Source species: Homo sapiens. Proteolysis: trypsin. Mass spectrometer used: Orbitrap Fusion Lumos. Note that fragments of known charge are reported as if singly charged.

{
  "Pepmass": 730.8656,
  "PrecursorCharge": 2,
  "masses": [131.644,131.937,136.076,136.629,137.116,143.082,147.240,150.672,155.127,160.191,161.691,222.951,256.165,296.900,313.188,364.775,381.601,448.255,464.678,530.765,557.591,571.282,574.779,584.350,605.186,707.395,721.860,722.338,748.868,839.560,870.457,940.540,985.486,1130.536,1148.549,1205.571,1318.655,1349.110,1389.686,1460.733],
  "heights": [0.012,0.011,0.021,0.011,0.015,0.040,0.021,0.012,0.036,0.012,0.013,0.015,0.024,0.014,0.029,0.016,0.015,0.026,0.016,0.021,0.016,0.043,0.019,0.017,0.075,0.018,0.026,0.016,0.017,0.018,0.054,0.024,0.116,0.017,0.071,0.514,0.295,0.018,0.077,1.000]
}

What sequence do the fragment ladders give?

The precursor is at m/z 730.8656, its charge is 2+, and its neutral mass is 1459.717 Da.

Reading the y ions from the C-terminus, with water plus a proton (19.018) as the start:
y1 155.127: +136.109 = K(+8.01)
y 571.282: +416.155 = a stretch that the mass alone does not identify
y 707.395: +136.113 = K(+8.01)
y 870.457: +163.062 = Y
y 985.486: +115.029 = D
y 1148.549: +163.063 = Y
y 1205.571: +57.022 = G
y 1318.655: +113.084 = L/I
y 1389.686: +71.031 = A
Whole peptide (MH+) minus the last y ion: 71.04 = A

From a start of one proton (1.007), the b ions read from the N-terminal end:
b2 143.082: +142.075 = a mass that would fit A + A
b3 256.165: +113.083 = L/I
b4 313.188: +57.023 = G

Combined: AALGYDYK(+8){416.155}K(+8). These steps give only the mass of each gap. I and L are not distinguished.

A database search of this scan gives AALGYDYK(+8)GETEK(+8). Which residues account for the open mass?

Gap 416.155 -> GETE (416.154)
Total: 1459.717 Da calculated, 1459.717 Da from the precursor.

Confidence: high, 99%
Fragment assignments: {"155.127": "y1", "571.282": "y5", "707.395": "y6", "870.457": "y7", "985.486": "y8", "1148.549": "y9", "574.779": "y9++", "1205.571": "y10", "1318.655": "y11", "1389.686": "y12", "143.082": "b2", "256.165": "b3", "313.188": "b4", "137.116": "y1-H2O", "1130.536": "y9-H2O", "721.860": "prec-H2O++", "1460.733": "prec", "136.076": "imm(Y)"}